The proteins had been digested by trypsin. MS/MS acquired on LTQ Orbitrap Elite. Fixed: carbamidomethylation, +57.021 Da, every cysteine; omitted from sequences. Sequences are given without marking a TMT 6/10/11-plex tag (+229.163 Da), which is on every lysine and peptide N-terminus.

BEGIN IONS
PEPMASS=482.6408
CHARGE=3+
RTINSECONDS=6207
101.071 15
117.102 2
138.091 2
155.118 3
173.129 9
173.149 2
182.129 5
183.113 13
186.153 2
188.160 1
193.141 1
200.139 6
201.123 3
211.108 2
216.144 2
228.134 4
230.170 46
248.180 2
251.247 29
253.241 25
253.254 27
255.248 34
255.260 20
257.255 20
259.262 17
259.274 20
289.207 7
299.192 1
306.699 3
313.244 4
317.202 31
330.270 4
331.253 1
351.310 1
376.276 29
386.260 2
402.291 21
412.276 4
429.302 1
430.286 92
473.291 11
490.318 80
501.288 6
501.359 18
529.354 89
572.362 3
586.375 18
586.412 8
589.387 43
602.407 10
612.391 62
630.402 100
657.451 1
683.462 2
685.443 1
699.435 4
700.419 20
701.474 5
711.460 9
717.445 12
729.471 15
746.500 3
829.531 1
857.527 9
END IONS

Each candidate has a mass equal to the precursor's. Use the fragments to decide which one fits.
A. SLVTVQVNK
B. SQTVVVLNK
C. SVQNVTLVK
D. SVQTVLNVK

Answer: A
Per candidate, the matched b and y ions number 10 for A, 3 for B, 2 for C and 4 for D.

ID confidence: 99%
Matched peaks: 101.071 is imm Q, 173.129 is int(VT-CO), 183.113 is int(VT-H2O), 200.139 is int(VQ-CO), 201.123 is int(VT), 228.134 is int(VQ), 230.170 is tag ion, 289.207 is a1, 317.202 is b1, 376.276 is y1, 402.291 is a2, 412.276 is b2-H2O, 430.286 is b2, 473.291 is y2-NH3, 490.318 is y2, 501.359 is a3, 529.354 is b3, 572.362 is y3-NH3, 589.387 is y3, 602.407 is a4, 612.391 is b4-H2O, 630.402 is b4, 699.435 is y4-H2O, 700.419 is y4-NH3, 701.474 is a5, 711.460 is b5-H2O, 717.445 is y4, 729.471 is b5, 829.531 is a6, 857.527 is b6